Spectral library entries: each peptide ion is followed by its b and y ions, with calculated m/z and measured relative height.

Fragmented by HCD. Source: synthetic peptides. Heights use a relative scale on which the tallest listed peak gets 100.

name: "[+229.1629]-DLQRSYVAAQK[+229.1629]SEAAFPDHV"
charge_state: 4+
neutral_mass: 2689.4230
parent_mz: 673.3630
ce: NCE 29
peak_mz: [255.1452, 345.1971, 370.1721, 371.7241, 415.2401, 467.2249, 546.3060, 573.6700, 581.8245, 602.6807, 614.2933, 645.6948, 669.3739, 693.0529, 742.0757, 756.3675, 764.9015, 782.7516, 800.4200, 812.7690, 858.4553, 1039.0758, 1112.6100]
i: [30, 6, 2, 4, 1, 18, 1, 4, 2, 2, 3, 13, 100, 47, 66, 1, 1, 3, 2, 81, 2, 3, 2]
annotation: ["y(2)", "b(1)", "y(3)", "b(4)(2+)", "b(5)(2+)", "y(4)", "b(7)(2+)", "b(11)(3+)", "b(8)(2+)", "b(12)(3+)", "y(5)", "b(13)(3+)", "b(14)(3+)", "b(15)(3+)", "b(16)(3+)", "y(7)", "y(12)(2+)", "y(19)(3+)", "y(13)(2+)", "b(18)(3+)", "b(19)(3+)", "b(15)(2+)", "b(16)(2+)"]

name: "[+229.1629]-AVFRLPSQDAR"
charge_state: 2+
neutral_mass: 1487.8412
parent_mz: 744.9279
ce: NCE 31
peak_mz: [175.1190, 246.1561, 301.2073, 400.2757, 547.3442, 622.3535, 657.8720, 673.3264, 703.4453, 786.4105, 816.5293, 1128.6727, 1243.6996, 1314.7367]
i: [10, 100, 2, 2, 1, 6, 3, 3, 5, 4, 1, 2, 85, 6]
annotation: ["y(1)", "y(2)", "b(1)", "b(2)", "b(3)", "b(9)(2+)", "b(10)(2+)", "y(6)", "b(4)", "y(7)", "b(5)", "b(8)", "b(9)", "b(10)"]

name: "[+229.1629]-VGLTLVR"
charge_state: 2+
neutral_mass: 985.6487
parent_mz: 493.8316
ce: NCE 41
peak_mz: [175.1190, 274.1874, 329.2386, 386.2601, 387.2714, 488.3191, 499.3441, 600.3918, 601.4032, 658.4246, 713.4759]
i: [100, 5, 16, 19, 7, 5, 37, 88, 22, 29, 33]
annotation: ["y(1)", "y(2)", "b(1)", "b(2)", "y(3)", "y(4)", "b(3)", "b(4)", "y(5)", "y(6)", "b(5)"]

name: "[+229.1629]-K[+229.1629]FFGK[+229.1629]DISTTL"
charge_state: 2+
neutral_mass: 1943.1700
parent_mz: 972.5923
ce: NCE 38
peak_mz: [233.1496, 587.4281, 648.4258, 705.9393, 734.4965, 762.4813, 805.9973, 856.5211, 881.5649, 907.0450, 938.5864, 1063.6196, 1210.6881, 1357.7565]
i: [1, 20, 7, 100, 6, 12, 15, 7, 4, 8, 3, 5, 4, 5]
annotation: ["y(2)", "b(1)", "b(5)(2+)", "b(6)(2+)", "b(2)", "b(7)(2+)", "b(8)(2+)", "b(9)(2+)", "b(3)", "b(10)(2+)", "b(4)", "y(8)", "y(9)", "y(10)"]

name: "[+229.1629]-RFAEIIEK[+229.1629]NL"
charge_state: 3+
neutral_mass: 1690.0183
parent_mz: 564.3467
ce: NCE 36
peak_mz: [132.1019, 193.6393, 246.1448, 367.2133, 423.2683, 423.7554, 480.2974, 544.8187, 603.4027, 723.4477, 732.4453, 733.4194, 780.4691, 845.5294, 846.5035, 958.6135, 959.5876, 1088.6301]
i: [17, 6, 7, 100, 10, 58, 31, 49, 41, 24, 88, 42, 9, 36, 28, 12, 11, 9]
annotation: ["y(1)", "b(1)(2+)", "y(2)", "b(4)(2+)", "y(5)(2+)", "b(5)(2+)", "b(6)(2+)", "b(7)(2+)", "y(3)", "b(8)(2+)", "y(4)", "b(4)", "b(9)(2+)", "y(5)", "b(5)", "y(6)", "b(6)", "b(7)"]

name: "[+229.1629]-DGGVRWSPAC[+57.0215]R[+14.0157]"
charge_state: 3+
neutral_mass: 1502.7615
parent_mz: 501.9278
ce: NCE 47
peak_mz: [189.1346, 259.1312, 345.1971, 349.1653, 357.7084, 402.2186, 420.2024, 450.7481, 459.2401, 494.2641, 517.2551, 542.7905, 551.7823, 558.3085, 578.3090, 580.2931, 604.2872, 658.3244, 790.3665]
i: [93, 11, 32, 11, 23, 23, 24, 5, 100, 23, 66, 3, 2, 32, 4, 26, 42, 2, 25]
annotation: ["y(1)", "y(4)(2+)", "b(1)", "y(2)", "b(5)(2+)", "b(2)", "y(3)", "b(6)(2+)", "b(3)", "b(7)(2+)", "y(4)", "b(8)(2+)", "y(9)(2+)", "b(4)", "b(9)(2+)", "y(10)(2+)", "y(5)", "b(10)(2+)", "y(6)"]

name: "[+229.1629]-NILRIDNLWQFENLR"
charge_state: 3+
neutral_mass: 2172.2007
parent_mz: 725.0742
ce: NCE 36
peak_mz: [175.1190, 288.2030, 344.2131, 363.7448, 402.2459, 457.2972, 477.8003, 531.2885, 534.8218, 570.3813, 591.3638, 678.3569, 684.4035, 748.4328, 806.4155, 821.9670, 886.4883, 915.5047, 943.5098, 954.5934, 992.4948, 1000.0518, 1105.5789, 1181.7203, 1219.6218, 1334.6488, 1447.7328]
i: [36, 9, 9, 14, 18, 18, 100, 5, 18, 9, 23, 23, 18, 41, 27, 9, 18, 5, 14, 5, 32, 9, 9, 5, 45, 5, 5]
annotation: ["y(1)", "y(2)", "b(1)", "b(4)(2+)", "y(3)", "b(2)", "b(6)(2+)", "y(4)", "b(7)(2+)", "b(3)", "b(8)(2+)", "y(5)", "b(9)(2+)", "b(10)(2+)", "y(6)", "b(11)(2+)", "b(12)(2+)", "y(14)(2+)", "b(13)(2+)", "b(6)", "y(7)", "b(14)(2+)", "y(8)", "b(8)", "y(9)", "y(10)", "y(11)"]

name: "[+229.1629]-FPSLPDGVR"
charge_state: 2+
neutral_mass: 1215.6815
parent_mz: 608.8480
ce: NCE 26
peak_mz: [175.1190, 331.2088, 377.2386, 420.7323, 543.2885, 561.3234, 674.4075, 743.4046, 840.4574, 886.4872, 943.5087, 1042.5770]
i: [14, 100, 54, 1, 4, 2, 18, 2, 70, 78, 4, 9]
annotation: ["y(1)", "y(3)", "b(1)", "y(8)(2+)", "y(5)", "b(3)", "b(4)", "y(7)", "y(8)", "b(6)", "b(7)", "b(8)"]

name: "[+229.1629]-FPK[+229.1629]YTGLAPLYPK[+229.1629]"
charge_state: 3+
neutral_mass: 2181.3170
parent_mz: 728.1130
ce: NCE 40
peak_mz: [237.1679, 376.2757, 377.2386, 416.2783, 473.3285, 497.8099, 548.3338, 576.8445, 633.3865, 636.3918, 668.9051, 717.4315, 749.4759, 773.9735, 831.5493, 846.5287, 855.5052, 903.5501, 917.5658, 994.6126, 1087.6713, 1095.6603, 1152.6818, 1265.7659, 1336.8030]
i: [4, 22, 19, 4, 100, 5, 8, 31, 30, 19, 31, 3, 5, 5, 3, 20, 1, 6, 4, 2, 1, 2, 6, 5, 5]
annotation: ["y(2)(2+)", "y(1)", "b(1)", "b(3)(2+)", "y(2)", "b(4)(2+)", "b(5)(2+)", "b(6)(2+)", "b(7)(2+)", "y(3)", "b(8)(2+)", "b(9)(2+)", "y(4)", "b(10)(2+)", "b(3)", "y(5)", "b(11)(2+)", "y(12)(2+)", "y(6)", "b(4)", "y(8)", "b(5)", "b(6)", "b(7)", "b(8)"]

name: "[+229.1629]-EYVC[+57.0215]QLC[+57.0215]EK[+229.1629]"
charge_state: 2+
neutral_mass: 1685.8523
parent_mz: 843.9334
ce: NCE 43
peak_mz: [359.2128, 376.2757, 505.3183, 522.2761, 621.3445, 665.3490, 778.4330, 781.3752, 906.4916, 909.4338, 1022.5178, 1066.5222, 1165.5907]
i: [100, 32, 13, 71, 29, 18, 9, 17, 3, 14, 3, 5, 2]
annotation: ["b(1)", "y(1)", "y(2)", "b(2)", "b(3)", "y(3)", "y(4)", "b(4)", "y(5)", "b(5)", "b(6)", "y(6)", "y(7)"]

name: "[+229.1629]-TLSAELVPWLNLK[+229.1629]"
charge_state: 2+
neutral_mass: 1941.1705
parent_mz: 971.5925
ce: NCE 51
peak_mz: [331.2179, 376.2757, 444.3019, 489.3598, 531.3340, 602.3711, 716.4868, 731.4137, 844.4977, 943.5662]
i: [98, 29, 52, 12, 98, 65, 4, 100, 16, 2]
annotation: ["b(1)", "y(1)", "b(2)", "y(2)", "b(3)", "b(4)", "y(4)", "b(5)", "b(6)", "b(7)"]

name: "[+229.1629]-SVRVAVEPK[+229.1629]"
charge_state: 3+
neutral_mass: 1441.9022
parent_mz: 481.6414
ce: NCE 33
peak_mz: [237.1679, 286.6895, 317.2022, 336.2237, 371.7423, 376.2757, 416.2707, 421.2765, 473.3285, 485.7978, 514.3267, 534.3242, 602.3711, 701.4395, 772.4766, 970.5883]
i: [18, 18, 4, 3, 10, 41, 4, 8, 100, 73, 3, 4, 15, 10, 6, 8]
annotation: ["y(2)(2+)", "b(3)(2+)", "b(1)", "b(4)(2+)", "b(5)(2+)", "y(1)", "b(2)", "b(6)(2+)", "y(2)", "b(7)(2+)", "y(7)(2+)", "b(8)(2+)", "y(3)", "y(4)", "y(5)", "b(7)"]

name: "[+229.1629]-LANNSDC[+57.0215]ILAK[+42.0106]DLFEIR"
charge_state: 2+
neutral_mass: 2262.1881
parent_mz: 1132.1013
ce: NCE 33
peak_mz: [175.1190, 288.2030, 343.2543, 414.2914, 417.2456, 528.3343, 564.3140, 642.3773, 677.3981, 729.4092, 792.4250, 844.4362, 962.5306, 1004.4669, 1033.5676, 1117.5509, 1146.6517, 1230.6350, 1259.7358, 1301.6721, 1419.7665, 1471.7776, 1534.7933, 1586.8046, 1621.8254]
i: [43, 62, 64, 42, 15, 26, 11, 23, 100, 10, 18, 69, 11, 18, 21, 27, 19, 24, 7, 18, 21, 8, 4, 15, 6]
annotation: ["y(1)", "y(2)", "b(1)", "b(2)", "y(3)", "b(3)", "y(4)", "b(4)", "y(5)", "b(5)", "y(6)", "b(6)", "y(7)", "b(7)", "y(8)", "b(8)", "y(9)", "b(9)", "y(10)", "b(10)", "y(11)", "b(11)", "y(12)", "b(12)", "y(13)"]